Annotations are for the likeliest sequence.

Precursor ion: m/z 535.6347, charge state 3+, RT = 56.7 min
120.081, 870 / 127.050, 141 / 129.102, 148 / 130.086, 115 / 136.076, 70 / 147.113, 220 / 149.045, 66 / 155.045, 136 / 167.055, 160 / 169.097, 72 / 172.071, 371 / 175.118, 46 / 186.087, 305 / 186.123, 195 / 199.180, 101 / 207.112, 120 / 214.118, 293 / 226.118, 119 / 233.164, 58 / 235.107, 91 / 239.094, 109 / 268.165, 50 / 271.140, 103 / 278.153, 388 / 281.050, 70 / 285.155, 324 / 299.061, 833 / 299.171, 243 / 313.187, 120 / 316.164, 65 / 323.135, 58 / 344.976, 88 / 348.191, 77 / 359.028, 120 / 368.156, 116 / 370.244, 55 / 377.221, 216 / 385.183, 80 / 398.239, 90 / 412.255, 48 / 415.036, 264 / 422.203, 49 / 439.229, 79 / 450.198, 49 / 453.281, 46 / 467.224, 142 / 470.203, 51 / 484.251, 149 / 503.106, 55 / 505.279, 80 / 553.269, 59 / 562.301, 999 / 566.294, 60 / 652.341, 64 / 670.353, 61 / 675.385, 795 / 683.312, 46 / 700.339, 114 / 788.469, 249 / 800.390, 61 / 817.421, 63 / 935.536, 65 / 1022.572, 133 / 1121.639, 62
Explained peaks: 147.113 y1+, 278.153 y2+, 377.221 y3+, 505.279 y4+, 562.301 y5+, 675.385 y6+, 788.469 y7+, 935.536 y8+, 1022.572 y9+, 1121.639 y10+, 172.071 b2+, 271.140 b3+, 385.183 b4+, 484.251 b5+, 670.353 b7+, 817.421 b8+, 129.102 y1-H2O+, 130.086 y1-NH3+, 155.045 b2-NH3+, 368.156 b4-NH3+, 467.224 b5-NH3+, 566.294 b6-NH3+, 652.341 b7-H2O+, 800.390 b8-NH3+, 186.087 int GQ, 186.123 int NV-CO, 207.112 int SF-CO, 214.118 int NV, 235.107 int SF, 285.155 int GQV, 299.171 int LGQ, 313.187 int VNV, 348.191 int SFL, 398.239 int LGQV, 412.255 int VNVV, 120.081 imm. F
Best match: GNVNVVSFLLGQVMK (99%)
Modifications: none; Molecular formula: C72H121N19O20S; Monoisotopic mass: 1603.8756 Da; Precursor mass error: +4.2 ppm; Protein match: Aspartyl/glutamyl-tRNA(Asn/Gln) amidotransferase subunit B (gatB, B5Y6U9); Position in protein: 436-450; Observed mass: 1603.882 Da

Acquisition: The sample: organism: SEM1b microbial consortium (Ruminiclostridium thermocellum, Coprothermobacter proteolyticus, Methanothermobacter thermautotrophicus and others); material: cells from culture; medium: spruce cellulose medium; time: 18 h. Enzyme used for proteolysis: trypsin. Setup: Q Exactive, HCD.